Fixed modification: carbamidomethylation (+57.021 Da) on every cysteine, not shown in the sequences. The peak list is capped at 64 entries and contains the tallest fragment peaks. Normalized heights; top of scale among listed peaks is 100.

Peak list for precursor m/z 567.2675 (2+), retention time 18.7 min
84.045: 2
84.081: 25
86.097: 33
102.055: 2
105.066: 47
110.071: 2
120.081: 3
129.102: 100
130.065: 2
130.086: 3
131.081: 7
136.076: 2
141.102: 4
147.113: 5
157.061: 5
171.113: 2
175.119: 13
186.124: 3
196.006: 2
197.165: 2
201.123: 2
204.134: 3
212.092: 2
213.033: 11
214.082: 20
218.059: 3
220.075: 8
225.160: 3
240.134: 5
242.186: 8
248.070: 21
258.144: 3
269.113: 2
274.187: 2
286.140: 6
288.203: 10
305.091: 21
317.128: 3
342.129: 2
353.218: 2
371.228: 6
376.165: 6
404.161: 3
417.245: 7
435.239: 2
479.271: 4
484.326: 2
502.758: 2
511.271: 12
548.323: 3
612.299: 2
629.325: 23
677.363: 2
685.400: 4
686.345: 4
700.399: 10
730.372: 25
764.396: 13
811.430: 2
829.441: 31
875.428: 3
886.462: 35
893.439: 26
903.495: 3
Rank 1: SCGVTPDQ[+0.9840]IR
Confidence in the match: secure
PTMs: deamidation on Q8
Theoretical neutral mass: 1132.5183 Da
Share of listed intensity explained: 40%
Bond coverage: 7 of 9
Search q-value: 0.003
Organism: Acetivibrio thermocellus
Interpreted peaks: 886.462 -> y8, 86.097 -> immonium L/I, 829.441 -> y7, 730.372 -> y6, 629.325 -> y5, 248.070 -> b2, 305.091 -> b3, 175.119 -> y1, 288.203 -> y2, 220.075 -> a2, 417.245 -> y3, 376.165 -> a4, 240.134 -> int GVT-H2O, 258.144 -> int GVT, 317.128 -> int CGV, 404.161 -> b4, 811.430 -> y7-H2O, 342.129 -> int PDQ[+0.9840], 612.299 -> y5-NH3

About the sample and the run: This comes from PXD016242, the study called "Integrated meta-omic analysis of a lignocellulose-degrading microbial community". The sample: organism: SEM1b microbial consortium (Ruminiclostridium thermocellum, Coprothermobacter proteolyticus, Methanothermobacter thermautotrophicus and others); material: cells from culture; medium: spruce cellulose medium; time: 23 h. Proteins were subjected to digestion with trypsin. Instrument used: Q Exactive. Fragmentation used: HCD.